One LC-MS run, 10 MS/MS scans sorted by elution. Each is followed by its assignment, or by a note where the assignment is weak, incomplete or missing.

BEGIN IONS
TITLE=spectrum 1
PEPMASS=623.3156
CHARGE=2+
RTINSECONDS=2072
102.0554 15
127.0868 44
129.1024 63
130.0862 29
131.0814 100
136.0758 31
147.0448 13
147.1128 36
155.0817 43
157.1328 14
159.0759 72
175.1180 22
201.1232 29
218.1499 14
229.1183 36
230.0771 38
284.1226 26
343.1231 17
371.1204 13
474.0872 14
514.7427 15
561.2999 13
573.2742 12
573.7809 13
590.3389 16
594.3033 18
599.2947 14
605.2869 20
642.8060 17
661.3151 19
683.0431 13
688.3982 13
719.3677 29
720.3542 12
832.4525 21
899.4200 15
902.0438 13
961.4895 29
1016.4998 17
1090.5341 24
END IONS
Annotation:
ion	m/z
imm E	102.0554
a2	127.0868
y1-H2O	129.1024
y1-NH3	130.0862
y1	147.1128
b2	155.0817
b3	284.1226
y5	590.3389
y10^2	594.3033
y6	719.3677
y7	832.4525
y8	961.4895
y9	1090.5341
Proposed peptide: GPEELESPMKK picked at isotope +1 (confident)
Mods: none
Theoretical neutral mass: 1243.6118 Da

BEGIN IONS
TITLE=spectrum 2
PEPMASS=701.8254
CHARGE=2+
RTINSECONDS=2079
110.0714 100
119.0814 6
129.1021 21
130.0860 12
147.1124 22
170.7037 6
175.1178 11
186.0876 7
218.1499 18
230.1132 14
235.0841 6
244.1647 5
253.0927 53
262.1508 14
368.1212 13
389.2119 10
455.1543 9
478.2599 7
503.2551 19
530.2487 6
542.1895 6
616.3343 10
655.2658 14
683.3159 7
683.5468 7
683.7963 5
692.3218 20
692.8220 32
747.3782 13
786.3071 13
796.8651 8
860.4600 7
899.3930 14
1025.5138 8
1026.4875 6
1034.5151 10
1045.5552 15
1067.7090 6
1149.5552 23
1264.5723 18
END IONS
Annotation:
ion	m/z
imm H	110.0714
y1-H2O	129.1021
y1-NH3	130.0860
y1	147.1124
int. NA	186.0876
y2	218.1499
b2-H2O	235.0841
b2	253.0927
b3	368.1212
y4	389.2119
b4	455.1543
y5	503.2551
b5	542.1895
y6	616.3343
b6	655.2658
precursor-H2O^2	692.3218
precursor-NH3^2	692.8220
y7	747.3782
b7	786.3071
y8	860.4600
b8	899.3930
y10	1034.5151
y11	1149.5552
y12	1264.5723
Proposed peptide: HDDSSLMLNGNAK picked at isotope +1 (confident)
Mods: none
Theoretical neutral mass: 1400.6354 Da

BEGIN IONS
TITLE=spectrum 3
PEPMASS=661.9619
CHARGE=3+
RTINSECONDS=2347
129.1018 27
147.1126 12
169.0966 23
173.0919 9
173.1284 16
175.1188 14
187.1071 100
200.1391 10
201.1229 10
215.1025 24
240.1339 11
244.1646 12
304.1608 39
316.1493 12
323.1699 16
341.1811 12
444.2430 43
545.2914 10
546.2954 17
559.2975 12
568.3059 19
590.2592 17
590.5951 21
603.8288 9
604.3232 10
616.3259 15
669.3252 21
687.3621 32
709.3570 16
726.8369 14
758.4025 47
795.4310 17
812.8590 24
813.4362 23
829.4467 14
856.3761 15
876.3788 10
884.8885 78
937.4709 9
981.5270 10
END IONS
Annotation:
ion	m/z
y1	175.1188
a2	187.1071
b2	215.1025
y2	304.1608
int. SVE	316.1493
y16^3	590.2592
y16^3+i	590.5951
y11^2	669.3252
y12^2	726.8369
y14^2	812.8590
y15^2	856.3761
y16-NH3^2	876.3788
y16^2	884.8885
Proposed peptide: DVGSGDDFGKDSVERDER picked at isotope +1 (fairly confident)
Mods: none
Theoretical neutral mass: 1981.8613 Da

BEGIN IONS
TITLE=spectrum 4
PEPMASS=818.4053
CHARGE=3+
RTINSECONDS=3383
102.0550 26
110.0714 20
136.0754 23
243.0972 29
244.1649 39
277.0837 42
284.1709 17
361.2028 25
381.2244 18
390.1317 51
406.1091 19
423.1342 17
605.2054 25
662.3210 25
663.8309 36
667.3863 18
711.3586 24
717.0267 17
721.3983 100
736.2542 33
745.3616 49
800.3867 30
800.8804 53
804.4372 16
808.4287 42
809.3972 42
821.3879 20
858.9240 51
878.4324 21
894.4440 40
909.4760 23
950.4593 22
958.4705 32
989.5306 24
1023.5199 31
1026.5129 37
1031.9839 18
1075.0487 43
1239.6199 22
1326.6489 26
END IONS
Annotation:
ion	m/z
a1	102.0550
imm H	110.0714
y2	244.1649
y7^2	361.2028
y3	381.2244
y7	721.3983
y8	808.4287
y18^2	821.3879
y9	909.4760
y10	1023.5199
y22^2	1026.5129
y23^2	1075.0487
Proposed peptide: ESSPPSILTGSASGSANTSPGSVHPK picked at isotope +1 (fairly confident)
Mods: none
Theoretical neutral mass: 2451.1878 Da

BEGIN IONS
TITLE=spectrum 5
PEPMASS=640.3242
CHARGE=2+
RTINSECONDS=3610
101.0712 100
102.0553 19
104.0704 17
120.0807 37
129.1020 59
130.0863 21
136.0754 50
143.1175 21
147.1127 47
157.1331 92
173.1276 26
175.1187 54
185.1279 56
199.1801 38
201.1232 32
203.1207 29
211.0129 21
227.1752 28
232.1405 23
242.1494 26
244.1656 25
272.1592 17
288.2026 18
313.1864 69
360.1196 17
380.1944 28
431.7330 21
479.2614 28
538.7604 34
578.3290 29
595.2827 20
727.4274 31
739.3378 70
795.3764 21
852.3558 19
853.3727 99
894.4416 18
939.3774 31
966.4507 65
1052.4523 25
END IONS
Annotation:
ion	m/z
imm Q	101.0712
imm E	102.0553
imm F	120.0807
a2	157.1331
y1	175.1187
b2	185.1279
y2	232.1405
int. LQ	242.1494
b3	313.1864
y10-H2O^2	538.7604
y5	595.2827
y7	739.3378
y8	853.3727
y9	966.4507
Proposed peptide: ALQLNGSSFEGR picked at isotope +1 (confident)
Mods: none
Theoretical neutral mass: 1277.6364 Da

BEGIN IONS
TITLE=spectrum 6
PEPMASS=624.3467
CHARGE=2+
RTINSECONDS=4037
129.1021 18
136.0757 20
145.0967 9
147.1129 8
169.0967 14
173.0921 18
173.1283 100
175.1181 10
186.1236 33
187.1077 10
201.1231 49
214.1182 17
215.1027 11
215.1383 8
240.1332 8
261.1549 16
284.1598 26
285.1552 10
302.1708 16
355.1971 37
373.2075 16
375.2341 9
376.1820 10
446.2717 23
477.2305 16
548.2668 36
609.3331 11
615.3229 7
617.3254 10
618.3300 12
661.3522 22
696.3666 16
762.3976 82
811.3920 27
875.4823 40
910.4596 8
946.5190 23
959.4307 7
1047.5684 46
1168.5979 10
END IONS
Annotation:
ion	m/z
y1-H2O	129.1021
int. TA-CO	145.0967
y1	147.1129
int. TA	173.0921
a2	173.1283
y2-H2O	186.1236
y2-NH3	187.1077
b2	201.1231
int. IT	215.1383
y3	261.1549
b3-H2O	284.1598
b3	302.1708
b4-H2O	355.1971
b4	373.2075
y4	376.1820
y5	477.2305
y6	548.2668
y7	661.3522
y8	762.3976
y9	875.4823
y10	946.5190
y11	1047.5684
Proposed peptide: SITAITLATN[+0.9840]GGK (confident)
Mods: deamidation on N10
Theoretical neutral mass: 1246.6769 Da

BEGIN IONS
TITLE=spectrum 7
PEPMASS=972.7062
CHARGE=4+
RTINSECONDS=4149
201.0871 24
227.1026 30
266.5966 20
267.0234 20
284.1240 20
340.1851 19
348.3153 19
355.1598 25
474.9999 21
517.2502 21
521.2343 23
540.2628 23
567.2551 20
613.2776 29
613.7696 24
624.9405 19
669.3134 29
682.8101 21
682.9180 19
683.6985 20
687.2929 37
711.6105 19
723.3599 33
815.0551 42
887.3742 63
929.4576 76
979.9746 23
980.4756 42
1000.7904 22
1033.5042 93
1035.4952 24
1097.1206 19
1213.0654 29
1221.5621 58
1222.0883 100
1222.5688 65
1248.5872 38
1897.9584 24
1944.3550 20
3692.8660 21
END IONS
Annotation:
ion	m/z
b2	201.0871
int. PAD	284.1240
int. PEL	340.1851
int. PEQ	355.1598
y9^2	517.2502
b5	540.2628
b6	669.3134
int. PELEAM[+15.9949]	687.2929
b8	887.3742
y19^2	929.4576
y20^2	979.9746
y20^2+i	980.4756
y9	1033.5042
y25-NH3^2	1213.0654
y25^2	1221.5621
y12	1248.5872
Proposed peptide: AEPELEAM[+15.9949]PEQTTPNSNATPADVGGIGSAPASDLHHEK picked at isotope +3 (tentative)

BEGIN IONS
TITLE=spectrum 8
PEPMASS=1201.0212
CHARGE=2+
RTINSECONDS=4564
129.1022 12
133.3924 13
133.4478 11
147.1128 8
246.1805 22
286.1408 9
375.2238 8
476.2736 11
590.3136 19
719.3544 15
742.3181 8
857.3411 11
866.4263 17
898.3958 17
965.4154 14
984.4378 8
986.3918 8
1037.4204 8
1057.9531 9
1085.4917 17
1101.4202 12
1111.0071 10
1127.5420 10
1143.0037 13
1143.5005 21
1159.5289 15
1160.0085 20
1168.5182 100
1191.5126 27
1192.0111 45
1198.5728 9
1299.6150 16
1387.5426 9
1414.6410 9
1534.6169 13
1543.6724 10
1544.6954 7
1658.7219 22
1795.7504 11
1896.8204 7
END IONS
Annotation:
ion	m/z
y1-H2O	129.1022
y1	147.1128
y2	246.1805
b3	286.1408
y3	375.2238
y4	476.2736
y5	590.3136
y6	719.3544
b7	742.3181
b8	857.3411
y7	866.4263
y15^2	898.3958
y17^2	984.4378
b9	986.3918
b10-CH4SO	1037.4204
y18^2	1057.9531
b10	1101.4202
y20-CH4SO^2	1111.0071
y9	1127.5420
y20^2	1143.0037
y20^2+i	1143.5005
precursor-CH4SO^2	1168.5182
precursor-H2O^2	1191.5126
precursor-NH3^2	1192.0111
y10	1198.5728
y11	1299.6150
b13	1387.5426
y12	1414.6410
b14	1534.6169
y13	1543.6724
y14	1658.7219
y15	1795.7504
y16	1896.8204
Proposed peptide: DGLM[+15.9949]ATHDEDTANFFENTEVK picked at isotope +1 (confident)
Mods: oxidation on M4
Theoretical neutral mass: 2399.0223 Da

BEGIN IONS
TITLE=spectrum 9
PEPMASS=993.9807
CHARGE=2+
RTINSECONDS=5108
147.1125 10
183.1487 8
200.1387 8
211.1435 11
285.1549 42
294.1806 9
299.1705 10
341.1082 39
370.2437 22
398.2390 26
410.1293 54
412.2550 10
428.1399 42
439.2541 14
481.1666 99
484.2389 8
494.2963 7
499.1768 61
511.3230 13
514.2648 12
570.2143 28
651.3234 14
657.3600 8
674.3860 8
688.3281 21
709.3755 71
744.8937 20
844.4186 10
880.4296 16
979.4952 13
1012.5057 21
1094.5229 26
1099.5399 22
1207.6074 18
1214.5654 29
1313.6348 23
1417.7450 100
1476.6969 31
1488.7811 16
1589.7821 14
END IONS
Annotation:
ion	m/z
y1	147.1125
int. PL-CO	183.1487
int. PL	211.1435
y2	294.1806
b4	341.1082
b5-H2O	410.1293
b5	428.1399
int. PLLD	439.2541
b6-H2O	481.1666
b6	499.1768
y4	514.2648
b7	570.2143
y5	651.3234
y12^2	709.3755
y13^2	744.8937
y7	880.4296
y8	979.4952
y9	1094.5229
y10	1207.6074
y12	1417.7450
y13	1488.7811
Proposed peptide: AN[-17.0265]GDSAAPLLDVTQHGYFK (leaning)

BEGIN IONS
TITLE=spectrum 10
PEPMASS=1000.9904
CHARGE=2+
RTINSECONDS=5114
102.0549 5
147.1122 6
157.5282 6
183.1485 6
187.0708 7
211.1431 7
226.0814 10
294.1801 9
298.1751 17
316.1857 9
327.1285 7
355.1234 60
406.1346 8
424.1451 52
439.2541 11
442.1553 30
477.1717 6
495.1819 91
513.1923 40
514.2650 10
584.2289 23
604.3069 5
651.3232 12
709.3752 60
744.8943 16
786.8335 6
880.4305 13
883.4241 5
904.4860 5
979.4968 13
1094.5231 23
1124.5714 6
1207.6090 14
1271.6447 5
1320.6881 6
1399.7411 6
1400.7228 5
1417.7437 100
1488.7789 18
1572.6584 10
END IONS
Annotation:
ion	m/z
imm E	102.0549
y1	147.1122
int. PL-CO	183.1485
int. GE	187.0708
int. PL	211.1431
b3	226.0814
y2	294.1801
a4	327.1285
b4	355.1234
b5-H2O	424.1451
int. PLLD	439.2541
b5	442.1553
b6-H2O	495.1819
b6	513.1923
y4	514.2650
b7	584.2289
y10^2	604.3069
y5	651.3232
y12^2	709.3752
y13^2	744.8943
y7	880.4305
y8	979.4968
y9	1094.5231
y10	1207.6090
y11	1320.6881
y12-H2O	1399.7411
y12-NH3	1400.7228
y12	1417.7437
y13	1488.7789
Proposed peptide: AN[-17.0265]GESAAPLLDVTQHGYFK (leaning)

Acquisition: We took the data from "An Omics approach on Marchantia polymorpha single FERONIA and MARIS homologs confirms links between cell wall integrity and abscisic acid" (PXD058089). Organism: Marchantia polymorpha. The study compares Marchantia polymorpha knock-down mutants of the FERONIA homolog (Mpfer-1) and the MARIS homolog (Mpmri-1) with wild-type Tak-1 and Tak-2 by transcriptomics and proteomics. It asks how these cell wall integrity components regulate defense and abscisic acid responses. Recorded for this sample: run type: fraction series; material: thallus with rhizoids; pooled conditions: Tak-1, Tak-2, Mpfer-1, Mpmri-1; extract: strong cation exchange fractionation; fraction: SCX fraction 6. Proteolysis was carried out with trypsin. Fragmentation: HCD; instrument: Q Exactive Plus.